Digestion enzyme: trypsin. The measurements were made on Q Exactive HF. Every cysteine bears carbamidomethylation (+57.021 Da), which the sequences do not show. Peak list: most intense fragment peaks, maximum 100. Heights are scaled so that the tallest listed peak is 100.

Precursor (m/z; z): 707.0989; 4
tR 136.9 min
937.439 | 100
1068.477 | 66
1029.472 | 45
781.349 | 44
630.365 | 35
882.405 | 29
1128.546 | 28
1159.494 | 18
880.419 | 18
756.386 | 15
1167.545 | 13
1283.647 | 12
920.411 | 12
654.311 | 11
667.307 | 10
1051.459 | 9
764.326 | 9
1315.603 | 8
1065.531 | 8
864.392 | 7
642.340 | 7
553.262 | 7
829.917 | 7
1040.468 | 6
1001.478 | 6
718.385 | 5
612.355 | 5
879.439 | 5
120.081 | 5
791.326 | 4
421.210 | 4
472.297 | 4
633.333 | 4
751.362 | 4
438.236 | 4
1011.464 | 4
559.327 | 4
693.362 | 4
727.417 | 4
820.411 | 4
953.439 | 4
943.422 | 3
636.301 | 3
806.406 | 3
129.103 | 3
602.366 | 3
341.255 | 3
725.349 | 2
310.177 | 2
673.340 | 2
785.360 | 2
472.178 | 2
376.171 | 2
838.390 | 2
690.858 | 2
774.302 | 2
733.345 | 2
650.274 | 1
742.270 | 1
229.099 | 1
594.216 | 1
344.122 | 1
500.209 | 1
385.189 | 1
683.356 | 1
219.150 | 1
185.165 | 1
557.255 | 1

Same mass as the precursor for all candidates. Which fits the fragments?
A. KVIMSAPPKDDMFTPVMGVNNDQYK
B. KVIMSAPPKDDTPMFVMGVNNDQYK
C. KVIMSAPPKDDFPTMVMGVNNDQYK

Select B (KVIMSAPPKDDTPMFVMGVNNDQYK). The b and y ion matches total 17 for A, 19 for B and 17 for C.

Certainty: very strong
Matched peaks:
y2 310.177
y3 438.236
y4 553.262
y5 667.307
y6 781.349
y7 880.419
y8 937.439
y9 1068.477
y10 1167.545
y21(3+) 785.360
b3 341.255
b4 472.297
b5 559.327
b6 630.365
b7 727.417
b12(2+) 642.340
b13(2+) 690.858
b14(2+) 756.386
b15(2+) 829.917
y1-H2O 129.103
y3-NH3 421.210
y5-NH3 650.274
y6-NH3 764.326
y8-NH3 920.411
y9-NH3 1051.459
b6-H2O 612.355
b12-H2O(2+) 633.333
b21-NH3(2+) 1128.546
a6 602.366
int PM 229.099
int NND 344.122
int PMF 376.171
int NNDQ 472.178
int PKDDT 557.255
int PPKDDT 654.311
imm(F) 120.081